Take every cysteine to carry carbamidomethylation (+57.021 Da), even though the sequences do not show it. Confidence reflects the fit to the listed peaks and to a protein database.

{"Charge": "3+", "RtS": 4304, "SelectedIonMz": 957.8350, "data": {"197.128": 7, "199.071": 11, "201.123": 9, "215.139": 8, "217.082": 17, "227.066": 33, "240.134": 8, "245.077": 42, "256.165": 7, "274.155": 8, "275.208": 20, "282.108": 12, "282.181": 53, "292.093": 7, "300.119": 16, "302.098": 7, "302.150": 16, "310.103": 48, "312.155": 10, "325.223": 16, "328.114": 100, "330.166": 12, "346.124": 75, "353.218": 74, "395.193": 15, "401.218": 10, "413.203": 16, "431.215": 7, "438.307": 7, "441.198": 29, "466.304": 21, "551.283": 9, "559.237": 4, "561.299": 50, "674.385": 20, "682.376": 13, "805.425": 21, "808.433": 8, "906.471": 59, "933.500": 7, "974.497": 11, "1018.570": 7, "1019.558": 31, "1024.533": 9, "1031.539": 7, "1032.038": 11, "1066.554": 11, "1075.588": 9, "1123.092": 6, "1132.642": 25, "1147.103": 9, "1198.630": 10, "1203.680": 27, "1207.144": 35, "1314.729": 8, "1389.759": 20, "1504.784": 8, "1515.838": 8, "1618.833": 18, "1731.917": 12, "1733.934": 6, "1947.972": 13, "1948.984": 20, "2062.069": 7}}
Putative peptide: EDTLPALAISELNDWALITMIGNDKK
Confidence: confident, 99%
Modifications: none
Chemical formula: C127H207N31O42S
Calculated mass: 2870.4736 Da
Backbone bonds with an ion: 18 of 25
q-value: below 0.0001
Taxon: Aliivibrio salmonicida
Neutral mass: 2870.483 Da
Fragment matches: b3-H2O at 328.114, b3 at 346.124, int. PALA at 353.218, y8 at 906.471, int. LPA at 282.181, y5 at 561.299, b2 at 245.077, y22++ at 1207.144, b2-H2O at 227.066, y9 at 1019.558, b4-H2O at 441.198, y11 at 1203.680, y10 at 1132.642, int. PALAI at 466.304, y7 at 805.425, b18-NH3 at 1948.984, y12 at 1389.759, y2 at 275.208, y6 at 674.385, y14 at 1618.833, a2 at 217.082, y17 at 1947.972, y15 at 1731.917, int. DTL at 330.166, y19++ at 1066.554, y17++ at 974.497, int. DTL-H2O at 312.155, y22-NH3++ at 1198.630, int. IS at 201.123, y13 at 1504.784, int. TL at 215.139, int. ALA at 256.165, int. TL-H2O at 197.128, y20++ at 1123.092

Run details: The sample material stems from Aliivibrio salmonicida LFI1238. Experimental condition: strain: LFI1238; medium: minimal medium with 1% beta-chitin as sole carbon source; time: mid-exponential phase. Digested with trypsin. The instrument in this experiment was Q Exactive; ions were fragmented by HCD.